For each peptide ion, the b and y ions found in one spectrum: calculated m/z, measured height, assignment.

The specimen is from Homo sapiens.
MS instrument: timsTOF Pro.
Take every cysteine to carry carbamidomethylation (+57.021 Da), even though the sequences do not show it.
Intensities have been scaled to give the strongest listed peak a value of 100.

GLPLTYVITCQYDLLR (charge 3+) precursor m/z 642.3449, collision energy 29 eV
401.287 = 76 y3
516.314 = 82 y4
534.761 = 100 y8²⁺
640.837 = 62 y10²⁺
645.361 = 37 b6
679.377 = 47 y5
744.429 = 84 b7
807.436 = 60 y6
857.513 = 83 b8
877.961 = 96 y14²⁺
958.561 = 10 b9
967.467 = 52 y7
1068.514 = 20 y8
1181.598 = 40 y9

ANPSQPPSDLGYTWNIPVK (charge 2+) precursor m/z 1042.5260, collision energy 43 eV
283.140 = 49 b3
343.234 = 59 y3
370.172 = 36 b4
456.318 = 21 y4
498.231 = 100 b5
570.361 = 36 y5
595.283 = 39 b6
756.440 = 55 y6
857.488 = 30 y7
1007.479 = 18 b10
1020.551 = 45 y8
1077.573 = 32 y9
1190.657 = 33 y10
1227.564 = 18 b12
1305.684 = 62 y11
1489.769 = 24 y13
1586.821 = 50 y14

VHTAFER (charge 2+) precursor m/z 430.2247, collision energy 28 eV
237.135 = 65 b2
338.182 = 46 b3
409.219 = 4 b4
451.230 = 50 y3
522.267 = 100 y4
623.315 = 91 y5
760.374 = 47 y6

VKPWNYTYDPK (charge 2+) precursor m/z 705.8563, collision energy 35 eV
228.171 = 90 b2
244.166 = 74 y2
623.304 = 65 y5
788.409 = 100 b6
900.410 = 57 y7
1086.489 = 63 y8
1167.547 = 58 b9
1183.542 = 46 y9

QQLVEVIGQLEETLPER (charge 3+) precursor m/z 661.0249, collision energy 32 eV
370.208 = 65 b3
401.214 = 76 y3
469.277 = 93 b4
514.298 = 37 y4
615.346 = 100 y5
744.389 = 54 y6
810.472 = 61 b7
873.431 = 60 y7
986.515 = 69 y8
1171.595 = 53 y10

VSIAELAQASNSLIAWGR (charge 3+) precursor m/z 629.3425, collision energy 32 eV
418.220 = 83 y3
489.257 = 94 y4
500.271 = 50 b5
602.341 = 99 y5
613.356 = 52 b6
684.393 = 99 b7
715.425 = 53 y6
883.488 = 91 b9
916.500 = 41 y8
1003.532 = 46 y9
1084.563 = 100 b11

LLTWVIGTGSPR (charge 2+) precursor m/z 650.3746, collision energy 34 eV
328.223 = 26 b3
517.273 = 22 y5
574.294 = 100 y6
613.371 = 62 b5
687.378 = 57 y7
786.447 = 38 y8
972.526 = 16 y9
1073.574 = 17 y10

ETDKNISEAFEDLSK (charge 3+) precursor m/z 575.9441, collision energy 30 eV
347.229 = 66 y3
462.256 = 49 y4
701.346 = 64 b6
738.367 = 56 y6
809.404 = 100 y7
938.447 = 73 y8
988.458 = 27 b9
1025.479 = 81 y9

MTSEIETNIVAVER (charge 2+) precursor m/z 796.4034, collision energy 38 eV
304.162 = 46 y2
449.170 = 81 b4
474.267 = 76 y4
562.254 = 16 b5
573.336 = 77 y5
686.420 = 100 y6
800.462 = 58 y7
901.510 = 69 y8
1019.471 = 46 b9
1030.553 = 81 y9
1118.540 = 46 b10
1143.637 = 57 y10
1272.679 = 26 y11
1288.645 = 39 b12
1359.711 = 58 y12

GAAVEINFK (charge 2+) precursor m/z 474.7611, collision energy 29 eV
294.181 = 47 y2
408.224 = 100 y3
428.214 = 51 b5
521.308 = 73 y4
650.351 = 97 y5
749.419 = 35 y6
820.456 = 33 y7

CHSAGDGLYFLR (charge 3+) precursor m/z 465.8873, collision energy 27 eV
288.203 = 33 y2
298.097 = 31 b2
343.122 = 26 b7²⁺
385.129 = 44 b3
435.271 = 57 y3
456.166 = 23 b4
513.187 = 51 b5
598.335 = 100 y4
628.214 = 17 b6
685.236 = 47 b7
711.419 = 24 y5
768.440 = 31 y6
798.320 = 21 b8

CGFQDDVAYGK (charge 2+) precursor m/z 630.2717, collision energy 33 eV
204.134 = 100 y2
218.059 = 78 b2
365.128 = 32 b3
367.198 = 81 y3
438.235 = 64 y4
493.186 = 68 b4
537.303 = 78 y5
652.330 = 78 y6
723.240 = 49 b6
767.357 = 34 y7
822.309 = 20 b7
893.346 = 70 b8
895.416 = 58 y8
1042.484 = 36 y9
1056.409 = 56 b9
1099.505 = 18 y10

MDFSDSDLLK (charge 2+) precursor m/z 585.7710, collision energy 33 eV
260.197 = 28 y2
373.281 = 38 y3
394.143 = 25 b3
488.308 = 40 y4
575.340 = 22 y5
690.367 = 100 y6
777.399 = 81 y7
798.261 = 15 b7
924.467 = 66 y8
1039.494 = 95 y9

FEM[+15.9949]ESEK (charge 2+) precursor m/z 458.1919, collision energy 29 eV
363.187 = 35 y3
424.154 = 38 b3
492.230 = 56 y4
553.196 = 28 b4
639.265 = 100 y5
768.308 = 44 y6